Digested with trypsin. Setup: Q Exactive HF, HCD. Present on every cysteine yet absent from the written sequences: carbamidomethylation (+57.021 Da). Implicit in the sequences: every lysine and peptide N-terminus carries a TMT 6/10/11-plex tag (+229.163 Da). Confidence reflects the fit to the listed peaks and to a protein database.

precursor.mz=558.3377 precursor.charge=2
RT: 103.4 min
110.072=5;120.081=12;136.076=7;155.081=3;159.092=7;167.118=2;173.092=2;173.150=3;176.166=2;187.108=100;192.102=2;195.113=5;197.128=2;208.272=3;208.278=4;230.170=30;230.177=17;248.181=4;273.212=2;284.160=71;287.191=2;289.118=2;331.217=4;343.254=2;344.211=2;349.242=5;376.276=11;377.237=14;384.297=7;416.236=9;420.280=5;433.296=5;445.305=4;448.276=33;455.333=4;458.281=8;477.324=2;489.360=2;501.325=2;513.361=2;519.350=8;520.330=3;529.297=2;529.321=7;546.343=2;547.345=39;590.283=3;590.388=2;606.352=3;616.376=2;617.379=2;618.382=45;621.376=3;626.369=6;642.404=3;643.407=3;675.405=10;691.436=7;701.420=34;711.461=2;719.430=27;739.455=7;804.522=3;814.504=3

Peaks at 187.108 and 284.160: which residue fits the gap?
It works out to 97.052, which fits proline (P) (residue mass 97.053).

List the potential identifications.
#1 FAVATLPPA (almost certain, 99%)

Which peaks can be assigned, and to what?
  187.108 y2
  284.160 y3
  618.382 b4
  547.345 b3
  701.420 b5-H2O
  448.276 b2
  230.170 whole tag
  719.430 b5
  377.237 b1
  120.081 Imm-F
  519.350 a3
  691.436 a5
  195.113 int PP
  349.242 a1
  420.280 a2
  814.504 b6-H2O
  155.081 int AT-H2O
  167.118 int PP-CO
  173.092 int AT
  590.388 a4

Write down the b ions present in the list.
b1, b2, b3, b4 and b5.

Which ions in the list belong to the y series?
y2 and y3.

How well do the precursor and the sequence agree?
The calculated m/z is 558.3367, so the error is +1.7 ppm.

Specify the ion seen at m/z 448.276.
That's b2 at m/z 448.276, in other words the first 2 residues (FA), charge 1+.